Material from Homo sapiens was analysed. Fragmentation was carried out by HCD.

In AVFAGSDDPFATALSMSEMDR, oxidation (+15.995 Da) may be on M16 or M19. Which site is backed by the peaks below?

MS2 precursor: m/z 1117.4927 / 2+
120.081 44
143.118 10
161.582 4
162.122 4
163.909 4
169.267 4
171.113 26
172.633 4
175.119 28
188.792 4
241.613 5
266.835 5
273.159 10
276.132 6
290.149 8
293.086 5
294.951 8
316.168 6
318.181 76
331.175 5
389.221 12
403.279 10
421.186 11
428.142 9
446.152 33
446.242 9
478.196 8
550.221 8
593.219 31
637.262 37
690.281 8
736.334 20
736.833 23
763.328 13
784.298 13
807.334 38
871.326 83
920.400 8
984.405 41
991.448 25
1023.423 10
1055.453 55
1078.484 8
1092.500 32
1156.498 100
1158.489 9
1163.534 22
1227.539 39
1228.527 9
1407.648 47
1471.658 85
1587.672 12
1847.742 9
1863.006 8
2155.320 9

Checked against y3 at 421.186 and y5 at 637.262: M16 fits, no fit for M19. The location is M16: AVFAGSDDPFATALSM(+15.99)SEMDR.

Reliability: 99%
Fragment ions:
175.119  y1
290.149  y2
421.186  y3
637.262  y5
784.298  y6
871.326  y7
984.405  y8
1055.453  y9
1156.498  y10
1227.539  y11
1471.658  y13
736.334  y13^2
171.113  b2
318.181  b3
389.221  b4
446.242  b5
763.328  b8
1078.484  b11
807.334  y7-CH4SO
991.448  y9-CH4SO
1092.500  y10-CH4SO
1163.534  y11-CH4SO
1023.423  y19-H2O^2
143.118  a2
276.132  FAG internal
316.168  PFA internal
120.081  F immonium
736.833  y13^2 13C